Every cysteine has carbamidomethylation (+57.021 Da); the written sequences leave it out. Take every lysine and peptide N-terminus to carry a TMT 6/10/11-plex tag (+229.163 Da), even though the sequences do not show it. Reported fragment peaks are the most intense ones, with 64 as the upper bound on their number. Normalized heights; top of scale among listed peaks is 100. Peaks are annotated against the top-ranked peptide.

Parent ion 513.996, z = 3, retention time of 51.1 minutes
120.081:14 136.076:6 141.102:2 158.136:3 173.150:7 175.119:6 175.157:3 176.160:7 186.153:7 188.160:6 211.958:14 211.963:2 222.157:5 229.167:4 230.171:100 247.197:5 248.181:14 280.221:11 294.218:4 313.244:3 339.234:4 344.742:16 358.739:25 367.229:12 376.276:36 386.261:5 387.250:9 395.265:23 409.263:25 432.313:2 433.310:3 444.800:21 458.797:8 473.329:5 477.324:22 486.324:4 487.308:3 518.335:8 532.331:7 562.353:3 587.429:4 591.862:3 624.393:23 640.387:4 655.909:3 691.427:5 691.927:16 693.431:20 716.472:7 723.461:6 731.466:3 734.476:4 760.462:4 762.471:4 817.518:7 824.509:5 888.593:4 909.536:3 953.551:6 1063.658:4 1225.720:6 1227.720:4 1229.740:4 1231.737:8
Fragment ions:
tag ion 230.171
y1 376.276
b2(2+) 358.739
y3 624.393
y2 477.324
imm. F 120.081
b4(2+) 458.797
b2 716.472
b5(2+) 532.331
y5 824.509
b5 1063.658
Best candidate: EKVTFTK, probability 40% / KEVTFTK, probability 25% / EKTVFTK, probability 25%
The order of two neighbouring residues is in doubt.

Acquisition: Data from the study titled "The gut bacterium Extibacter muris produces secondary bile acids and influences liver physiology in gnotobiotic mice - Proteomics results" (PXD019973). The material is from Mus musculus. Sample details: material: liver. The sample was digested using trypsin. Data acquired on Q Exactive HF.